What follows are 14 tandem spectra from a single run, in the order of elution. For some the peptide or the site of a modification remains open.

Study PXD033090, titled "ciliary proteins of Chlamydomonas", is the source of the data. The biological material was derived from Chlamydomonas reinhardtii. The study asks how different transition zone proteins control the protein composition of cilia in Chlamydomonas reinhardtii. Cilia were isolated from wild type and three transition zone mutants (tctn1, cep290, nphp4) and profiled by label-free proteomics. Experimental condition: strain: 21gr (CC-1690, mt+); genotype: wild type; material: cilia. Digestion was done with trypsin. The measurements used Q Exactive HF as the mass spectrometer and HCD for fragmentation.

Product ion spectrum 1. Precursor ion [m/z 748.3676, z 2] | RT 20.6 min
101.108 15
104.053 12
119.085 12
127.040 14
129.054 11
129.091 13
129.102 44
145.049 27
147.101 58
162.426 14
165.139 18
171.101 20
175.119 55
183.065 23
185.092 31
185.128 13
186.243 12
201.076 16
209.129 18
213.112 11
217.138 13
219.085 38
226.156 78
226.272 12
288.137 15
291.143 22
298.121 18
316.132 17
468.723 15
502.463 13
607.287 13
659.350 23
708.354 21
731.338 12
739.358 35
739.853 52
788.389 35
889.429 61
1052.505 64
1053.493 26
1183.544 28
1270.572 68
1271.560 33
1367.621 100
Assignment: KPSMYTEANVAER, high, 99%
Monoisotopic mass: 1494.7137 Da
Protein's organism: Chlamydomonas reinhardtii
Fragment annotation: 1367.62 y12; 226.16 b2; 1270.57 y11; 1052.51 y9; 889.43 y8; 175.12 y1; 739.85 p-NH3 2+; 788.39 y7; 739.36 p-H2O 2+; 185.09 PS internal; 1183.54 y10; 659.35 y6; 209.13 b2-NH3; 298.12 PSM-H2O internal; 316.13 PSM internal; 101.11 a1; 607.29 b5; 104.05 immonium M

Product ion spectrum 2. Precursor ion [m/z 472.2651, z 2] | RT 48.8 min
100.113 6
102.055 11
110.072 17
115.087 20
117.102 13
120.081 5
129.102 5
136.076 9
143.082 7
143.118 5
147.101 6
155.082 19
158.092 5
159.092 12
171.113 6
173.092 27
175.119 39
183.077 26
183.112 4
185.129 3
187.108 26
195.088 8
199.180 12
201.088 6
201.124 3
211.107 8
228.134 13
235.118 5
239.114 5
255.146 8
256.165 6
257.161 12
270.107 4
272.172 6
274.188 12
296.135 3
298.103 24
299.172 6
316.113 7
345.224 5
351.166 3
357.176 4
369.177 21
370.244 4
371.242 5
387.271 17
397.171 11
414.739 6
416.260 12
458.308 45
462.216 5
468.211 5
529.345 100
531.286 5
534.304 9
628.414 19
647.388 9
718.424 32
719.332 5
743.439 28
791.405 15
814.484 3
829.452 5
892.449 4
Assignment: EADVAALVR, high, 99%
Monoisotopic mass: 942.5134 Da
Protein's organism: Chlamydomonas reinhardtii
Fragment annotation: 529.35 y5; 458.31 y4; 175.12 y1; 743.44 y7; 173.09 a2; 183.08 b2-H2O; 298.10 b3-H2O; 115.09 AA-CO internal; 628.41 y6; 387.27 y3; 257.16 y2-NH3; 274.19 y2; 102.06 a1; 397.17 b4-H2O; 143.08 AA internal; 316.11 b3; 171.11 VA internal; 201.09 b2; 256.17 AAL internal; 468.21 b5-H2O; 143.12 VA-CO internal; 158.09 y1-NH3; 370.24 y3-NH3; 357.18 ADVA internal; 185.13 AL internal; 814.48 y8

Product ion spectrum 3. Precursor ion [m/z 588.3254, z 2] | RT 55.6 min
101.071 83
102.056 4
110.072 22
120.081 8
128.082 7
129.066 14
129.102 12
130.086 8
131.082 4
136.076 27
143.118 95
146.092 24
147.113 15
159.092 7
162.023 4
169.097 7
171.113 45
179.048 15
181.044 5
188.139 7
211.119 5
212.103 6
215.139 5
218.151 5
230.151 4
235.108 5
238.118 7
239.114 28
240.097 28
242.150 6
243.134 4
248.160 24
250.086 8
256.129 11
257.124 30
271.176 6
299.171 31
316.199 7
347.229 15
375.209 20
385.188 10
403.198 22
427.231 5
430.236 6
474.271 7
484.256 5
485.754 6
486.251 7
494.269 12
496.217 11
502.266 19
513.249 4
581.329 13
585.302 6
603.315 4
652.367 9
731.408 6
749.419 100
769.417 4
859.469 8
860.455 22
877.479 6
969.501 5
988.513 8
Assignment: GLQQPASFVTK, high, 99%
Monoisotopic mass: 1174.6346 Da
Protein's organism: Chlamydomonas reinhardtii
Fragment annotation: 749.42 y7; 143.12 a2; 101.07 immonium Q; 171.11 b2; 299.17 b3; 257.12 QQ internal; 248.16 y2; 860.46 y8-NH3; 403.20 PASF internal; 375.21 y7 2+; 502.27 PASFV internal; 347.23 y3; 147.11 y1; 581.33 y5; 494.27 y9-H2O 2+; 129.10 y1-H2O; 256.13 PAS internal; 652.37 y6; 859.47 y8-H2O; 130.09 y1-NH3; 988.51 y9-NH3; 120.08 immonium F; 169.10 PA internal; 238.12 PAS-H2O internal; 430.24 y8-H2O 2+; 731.41 y7-H2O; 242.15 LQ internal; 877.48 y8; 271.18 a3; 235.11 SF internal; 427.23 b4; 603.32 PASFVT internal; 230.15 y2-H2O

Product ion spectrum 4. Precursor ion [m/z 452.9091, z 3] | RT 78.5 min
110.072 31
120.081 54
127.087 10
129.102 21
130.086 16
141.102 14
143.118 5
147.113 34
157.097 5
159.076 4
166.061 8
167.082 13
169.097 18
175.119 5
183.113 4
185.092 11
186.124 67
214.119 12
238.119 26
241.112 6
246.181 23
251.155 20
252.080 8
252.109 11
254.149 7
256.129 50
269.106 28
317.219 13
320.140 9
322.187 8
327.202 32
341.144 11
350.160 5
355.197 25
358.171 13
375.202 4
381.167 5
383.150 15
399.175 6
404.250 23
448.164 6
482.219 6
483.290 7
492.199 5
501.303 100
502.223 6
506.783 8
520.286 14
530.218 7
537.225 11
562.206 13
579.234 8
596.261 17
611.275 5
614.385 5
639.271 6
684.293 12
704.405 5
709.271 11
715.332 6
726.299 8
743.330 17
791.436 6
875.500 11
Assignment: NVMHNFLPSAVK, high, 99%
Monoisotopic mass: 1355.7020 Da
Fragment annotation: 501.30 y5; 186.12 a2; 120.08 immonium F; 256.13 PSA internal; 147.11 y1; 110.07 immonium H; 269.11 MH internal; 238.12 PSA-H2O internal; 355.20 PSAV internal; 246.18 y2; 404.25 y4; 129.10 y1-H2O; 251.16 y5 2+; 743.33 b6; 596.26 b5; 130.09 y1-NH3; 383.15 MHN internal; 167.08 PS-H2O internal; 317.22 y3; 214.12 b2; 875.50 y8; 252.11 HN internal; 185.09 PS internal; 506.78 y9 2+; 579.23 b5-NH3; 726.30 b6-NH3; 530.22 MHNF internal; 483.29 y5-H2O; 399.18 HNF internal; 241.11 MH-CO internal; 482.22 b4; 715.33 a6; 614.39 y6; 157.10 PS-CO internal; 159.08 SA internal; 375.20 NFL internal

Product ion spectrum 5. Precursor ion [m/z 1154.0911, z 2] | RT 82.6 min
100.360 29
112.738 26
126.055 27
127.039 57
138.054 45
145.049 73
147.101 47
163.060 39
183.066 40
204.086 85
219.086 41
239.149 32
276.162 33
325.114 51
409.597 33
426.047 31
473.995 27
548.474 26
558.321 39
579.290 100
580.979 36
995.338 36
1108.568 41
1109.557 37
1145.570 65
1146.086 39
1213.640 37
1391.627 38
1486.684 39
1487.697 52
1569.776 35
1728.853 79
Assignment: VRPNHQLAPAEGPFVDATTMR, low, 60%
Fragment annotation: 579.29 y5; 1728.85 b16; 1145.57 p-NH3 2+; 1213.64 b11; 239.15 b2-NH3

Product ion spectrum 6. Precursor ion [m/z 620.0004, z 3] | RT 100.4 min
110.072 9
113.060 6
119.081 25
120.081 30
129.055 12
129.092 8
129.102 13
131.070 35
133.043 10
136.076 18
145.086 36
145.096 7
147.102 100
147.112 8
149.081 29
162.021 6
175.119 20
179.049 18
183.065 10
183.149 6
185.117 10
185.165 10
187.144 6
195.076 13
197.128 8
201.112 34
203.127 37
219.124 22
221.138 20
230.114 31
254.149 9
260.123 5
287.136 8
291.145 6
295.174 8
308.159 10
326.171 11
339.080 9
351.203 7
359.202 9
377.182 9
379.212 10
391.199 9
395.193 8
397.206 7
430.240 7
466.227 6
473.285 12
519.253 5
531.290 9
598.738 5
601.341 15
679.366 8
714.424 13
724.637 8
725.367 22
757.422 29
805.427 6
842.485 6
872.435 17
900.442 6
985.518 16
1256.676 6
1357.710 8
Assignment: TQGTITGTLLFGHTAPSR, high, 99%
Monoisotopic mass: 1856.9745 Da
Protein's organism: Chlamydomonas reinhardtii
Fragment annotation: 230.11 b2; 120.08 immonium F; 725.37 y7; 175.12 y1; 872.44 y8; 985.52 y9; 110.07 immonium H; 359.20 y3; 531.29 y5; 1357.71 y13; 287.14 b3; 679.37 y13 2+; 430.24 y4; 1256.68 y12; 260.12 TGT internal

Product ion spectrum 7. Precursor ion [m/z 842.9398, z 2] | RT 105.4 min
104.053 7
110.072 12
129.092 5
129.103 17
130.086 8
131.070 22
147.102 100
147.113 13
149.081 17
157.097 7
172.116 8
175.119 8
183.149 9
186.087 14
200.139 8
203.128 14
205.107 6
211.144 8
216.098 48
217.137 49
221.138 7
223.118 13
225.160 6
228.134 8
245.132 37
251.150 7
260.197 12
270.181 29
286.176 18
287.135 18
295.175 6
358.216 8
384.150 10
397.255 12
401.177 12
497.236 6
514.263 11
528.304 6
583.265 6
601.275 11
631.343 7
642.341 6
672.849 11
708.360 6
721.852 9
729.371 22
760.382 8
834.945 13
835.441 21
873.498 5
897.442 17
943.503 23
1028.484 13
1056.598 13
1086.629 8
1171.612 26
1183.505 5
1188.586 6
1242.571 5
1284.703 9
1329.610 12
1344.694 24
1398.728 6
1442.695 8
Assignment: TNANLDLTISNMHLK, high, 99%
Monoisotopic mass: 1683.8614 Da
Protein's organism: Chlamydomonas reinhardtii
Fragment annotation: 216.10 b2; 1171.61 y10; 943.50 y8; 729.37 y6; 287.14 b3; 129.10 y1-H2O; 147.11 y1; 1056.60 y9; 397.26 y3; 110.07 immonium H; 260.20 y2; 401.18 b4; 514.26 b5; 384.15 b4-NH3; 1284.70 y11; 130.09 y1-NH3; 104.05 immonium M; 1398.73 y12; 497.24 b5-NH3; 642.34 y5

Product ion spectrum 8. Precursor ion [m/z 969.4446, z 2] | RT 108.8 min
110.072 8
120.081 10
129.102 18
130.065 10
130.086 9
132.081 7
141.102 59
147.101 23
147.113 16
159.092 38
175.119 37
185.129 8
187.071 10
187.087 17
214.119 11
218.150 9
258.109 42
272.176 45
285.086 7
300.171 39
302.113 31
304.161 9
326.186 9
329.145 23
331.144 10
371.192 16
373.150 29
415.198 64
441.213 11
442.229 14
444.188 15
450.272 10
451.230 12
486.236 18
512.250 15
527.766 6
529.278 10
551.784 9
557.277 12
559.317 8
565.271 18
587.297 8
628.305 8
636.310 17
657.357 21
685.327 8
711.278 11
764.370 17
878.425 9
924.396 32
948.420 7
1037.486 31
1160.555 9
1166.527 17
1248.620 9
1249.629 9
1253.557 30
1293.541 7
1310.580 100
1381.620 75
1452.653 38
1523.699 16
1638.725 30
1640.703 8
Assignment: LWDAAAGSELC[+57.0215]QANFER, high, 99%
Monoisotopic mass: 1936.8738 Da
Protein's organism: Chlamydomonas reinhardtii
Fragment annotation: 1310.58 y11; 1381.62 y12; 415.20 b3; 272.18 a2; 258.11 DAA internal; 300.17 b2; 1452.65 y13; 159.09 immonium W; 175.12 y1; 924.40 y7; 1037.49 y8; 302.11 WD internal; 1253.56 y10; 1638.73 y15; 373.15 WDA internal; 329.15 DAAA internal; 486.24 b4; 565.27 y4; 1166.53 y9; 636.31 y5; 764.37 y6; 1523.70 y14; 444.19 WDAA internal; 451.23 y3; 557.28 b5; 214.12 AAA internal; 120.08 immonium F; 187.07 DA internal; 529.28 a5; 304.16 y2; 628.31 b6; 685.33 b7; 1293.54 y11-NH3

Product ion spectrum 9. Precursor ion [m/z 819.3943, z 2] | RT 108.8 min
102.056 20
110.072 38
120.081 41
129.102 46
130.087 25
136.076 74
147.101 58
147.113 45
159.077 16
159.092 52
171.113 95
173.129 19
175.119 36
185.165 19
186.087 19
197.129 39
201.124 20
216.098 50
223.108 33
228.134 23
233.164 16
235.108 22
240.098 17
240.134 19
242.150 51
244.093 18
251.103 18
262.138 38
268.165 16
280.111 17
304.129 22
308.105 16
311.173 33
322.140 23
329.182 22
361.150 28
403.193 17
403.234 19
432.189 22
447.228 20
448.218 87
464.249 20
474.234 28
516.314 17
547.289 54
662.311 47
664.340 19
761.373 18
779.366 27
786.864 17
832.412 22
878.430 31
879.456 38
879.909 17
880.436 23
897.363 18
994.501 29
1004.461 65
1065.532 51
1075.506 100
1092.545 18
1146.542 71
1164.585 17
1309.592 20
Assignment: LGASYAAGDAVDVWDK, high, 99%
Monoisotopic mass: 1636.7733 Da
Fragment annotation: 1075.51 y10; 171.11 b2; 448.22 y3; 136.08 immonium Y; 1146.54 y11; 1004.46 y9; 547.29 y4; 159.09 immonium W; 242.15 b3; 216.10 GAS internal; 662.31 y5; 129.10 y1-H2O; 147.11 y1; 262.14 y2; 223.11 SY-CO internal; 311.17 b4-H2O; 474.23 y8 2+; 130.09 y1-NH3; 322.14 ASY internal; 329.18 b4; 304.13 ASY-H2O internal; 235.11 YA internal; 832.41 y7; 1309.59 y12; 251.10 SY internal; 244.09 AGD internal; 761.37 y6; 159.08 AS internal

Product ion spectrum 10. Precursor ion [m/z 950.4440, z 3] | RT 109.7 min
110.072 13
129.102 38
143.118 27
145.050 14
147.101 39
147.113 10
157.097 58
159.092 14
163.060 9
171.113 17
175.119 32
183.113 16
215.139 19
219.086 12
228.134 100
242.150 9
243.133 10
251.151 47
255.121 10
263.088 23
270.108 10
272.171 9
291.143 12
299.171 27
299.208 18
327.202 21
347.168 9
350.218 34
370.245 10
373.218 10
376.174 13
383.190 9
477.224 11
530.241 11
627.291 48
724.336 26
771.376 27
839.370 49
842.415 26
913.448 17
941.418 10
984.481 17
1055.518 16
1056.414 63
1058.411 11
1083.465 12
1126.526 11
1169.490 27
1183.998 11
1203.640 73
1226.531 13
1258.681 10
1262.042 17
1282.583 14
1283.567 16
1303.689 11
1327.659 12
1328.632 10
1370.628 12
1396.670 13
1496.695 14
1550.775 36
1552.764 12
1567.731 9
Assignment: GVAVASAEC[+57.0215]GGADHATLLLGC[+57.0215]PDGTMYR, fairly high, 90%
Monoisotopic mass: 2848.2942 Da
Fragment annotation: 228.13 b3; 1056.41 y9; 157.10 b2; 839.37 y7; 627.29 y5; 129.10 a2; 175.12 y1; 1169.49 y10; 327.20 b4; 299.21 a4; 1262.04 y24 2+; 1496.70 y13; 1282.58 y11; 1226.53 y23 2+; 1396.67 y27 2+; 110.07 immonium H; 270.11 PDG internal; 941.42 b11-H2O; 242.15 AVA internal; 1567.73 b17

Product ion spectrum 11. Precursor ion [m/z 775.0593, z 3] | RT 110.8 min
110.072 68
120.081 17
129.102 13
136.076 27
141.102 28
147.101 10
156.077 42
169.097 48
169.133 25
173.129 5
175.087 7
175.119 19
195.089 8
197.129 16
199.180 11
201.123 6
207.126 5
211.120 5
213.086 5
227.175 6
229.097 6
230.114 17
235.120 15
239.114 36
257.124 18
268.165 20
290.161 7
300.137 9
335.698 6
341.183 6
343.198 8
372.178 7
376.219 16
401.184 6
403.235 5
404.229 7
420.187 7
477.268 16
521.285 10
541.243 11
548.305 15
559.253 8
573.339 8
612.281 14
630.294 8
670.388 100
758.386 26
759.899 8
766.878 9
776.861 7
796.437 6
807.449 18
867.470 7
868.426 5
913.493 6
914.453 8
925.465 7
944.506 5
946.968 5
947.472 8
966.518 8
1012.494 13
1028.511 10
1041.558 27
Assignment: APVYNNFFSELPHHPPSTLR, fairly high, 90%
Monoisotopic mass: 2322.1546 Da
Fragment annotation: 670.39 y6; 110.07 immonium H; 169.10 b2; 141.10 a2; 1041.56 y9; 136.08 immonium Y; 169.13 PV-CO internal; 268.17 b3; 175.12 y1; 807.45 y7; 120.08 immonium F; 197.13 PV internal; 235.12 PH internal; 1028.51 y17 2+; 521.29 y9 2+; 573.34 y5; 947.47 y16 2+ isotope; 372.18 PHH internal; 404.23 y7 2+; 335.70 y6 2+; 207.13 PH-CO internal; 946.97 y16 2+; 944.51 y8

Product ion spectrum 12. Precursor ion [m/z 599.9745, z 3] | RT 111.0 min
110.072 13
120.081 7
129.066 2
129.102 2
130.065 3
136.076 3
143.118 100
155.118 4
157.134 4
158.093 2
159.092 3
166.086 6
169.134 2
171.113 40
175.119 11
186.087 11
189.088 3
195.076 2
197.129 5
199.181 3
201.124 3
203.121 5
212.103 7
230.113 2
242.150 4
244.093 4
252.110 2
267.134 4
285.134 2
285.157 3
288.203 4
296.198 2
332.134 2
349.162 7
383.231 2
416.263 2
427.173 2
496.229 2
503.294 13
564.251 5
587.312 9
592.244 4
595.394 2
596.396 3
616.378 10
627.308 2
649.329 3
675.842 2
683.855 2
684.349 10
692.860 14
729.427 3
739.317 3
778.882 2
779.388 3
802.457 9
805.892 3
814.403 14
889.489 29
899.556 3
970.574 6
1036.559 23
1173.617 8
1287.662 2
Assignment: AVAGDPNHFSWLSQLR, high, 99%
Monoisotopic mass: 1796.8958 Da
Protein's organism: Chlamydomonas reinhardtii
Fragment annotation: 143.12 a2; 171.11 b2; 889.49 y7; 1036.56 y8; 692.86 y11 2+; 814.40 y14 2+; 110.07 immonium H; 503.29 y4; 175.12 y1; 684.35 y11-NH3 2+; 616.38 y5; 802.46 y6; 587.31 y9 2+; 1173.62 y9; 120.08 immonium F; 349.16 PNH internal; 212.10 PN internal; 244.09 AGD internal; 288.20 y2; 242.15 b3; 779.39 y13 2+ isotope; 805.89 y14-NH3 2+; 159.09 immonium W; 201.12 LS internal; 252.11 NH internal; 285.13 HF internal; 158.09 y1-NH3; 778.88 y13 2+; 683.86 y11-H2O 2+; 129.07 AG internal; 496.23 PNHF internal; 1287.66 y10; 416.26 y3

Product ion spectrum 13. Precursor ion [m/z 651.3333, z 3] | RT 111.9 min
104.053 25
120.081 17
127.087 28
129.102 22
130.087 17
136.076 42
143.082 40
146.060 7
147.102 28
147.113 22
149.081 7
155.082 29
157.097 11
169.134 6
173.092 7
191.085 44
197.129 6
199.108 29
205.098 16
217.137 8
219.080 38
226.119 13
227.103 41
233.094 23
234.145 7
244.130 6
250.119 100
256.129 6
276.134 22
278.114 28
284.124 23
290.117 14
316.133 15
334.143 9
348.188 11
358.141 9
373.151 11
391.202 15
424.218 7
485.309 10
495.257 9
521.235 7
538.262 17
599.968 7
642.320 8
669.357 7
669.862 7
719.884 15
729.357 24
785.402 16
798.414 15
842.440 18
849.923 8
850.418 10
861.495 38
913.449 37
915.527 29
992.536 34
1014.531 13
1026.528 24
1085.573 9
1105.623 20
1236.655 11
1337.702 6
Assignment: VGPEMTTMLMGYRPLQK, high, 99%
Monoisotopic mass: 1950.9729 Da
Protein's organism: Chlamydomonas reinhardtii
Fragment annotation: 136.08 immonium Y; 861.50 y7; 992.54 y8; 104.05 immonium M; 284.12 GPE internal; 147.11 y1; 129.10 a2; 1105.62 y9; 130.09 y1-NH3; 785.40 y13 2+; 719.88 y12 2+; 316.13 MTT-H2O internal; 157.10 b2; 1236.66 y10; 850.42 y14 2+ isotope; 485.31 y4; 358.14 PEM internal; 334.14 MTT internal; 849.92 y14 2+; 669.86 y11 2+ isotope; 669.36 y11 2+; 1337.70 y11
Apparently also in the isolation window: SMATALSFFNSK/2 at m/z 652.32, with 219.08 b2; 234.15 y2; 290.12 b3; 348.19 y3; 495.26 y4; 729.36 y6; 842.44 y7; 1014.53 y9

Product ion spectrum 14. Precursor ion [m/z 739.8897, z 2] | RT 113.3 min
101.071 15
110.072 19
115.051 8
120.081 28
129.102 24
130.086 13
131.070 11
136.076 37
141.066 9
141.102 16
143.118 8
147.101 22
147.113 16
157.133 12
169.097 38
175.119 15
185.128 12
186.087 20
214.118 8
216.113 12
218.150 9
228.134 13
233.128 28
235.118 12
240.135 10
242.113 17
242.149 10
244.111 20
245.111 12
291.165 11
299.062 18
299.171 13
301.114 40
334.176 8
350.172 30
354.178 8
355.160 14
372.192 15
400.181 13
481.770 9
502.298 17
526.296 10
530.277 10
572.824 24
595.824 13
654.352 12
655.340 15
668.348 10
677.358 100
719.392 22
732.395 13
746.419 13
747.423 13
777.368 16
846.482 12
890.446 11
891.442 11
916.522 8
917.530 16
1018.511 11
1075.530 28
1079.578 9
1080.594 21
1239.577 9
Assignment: GGADVYAVMLGQVAK, high, 99%
Monoisotopic mass: 1477.7599 Da
Protein's organism: Chlamydomonas reinhardtii
Fragment annotation: 301.11 b4; 136.08 immonium Y; 129.10 y1-H2O; 186.09 b3; 502.30 y5; 147.11 y1; 101.07 immonium Q; 746.42 y7; 130.09 y1-NH3; 400.18 b5; 218.15 y2; 1079.58 y10; 916.52 y9; 115.05 b2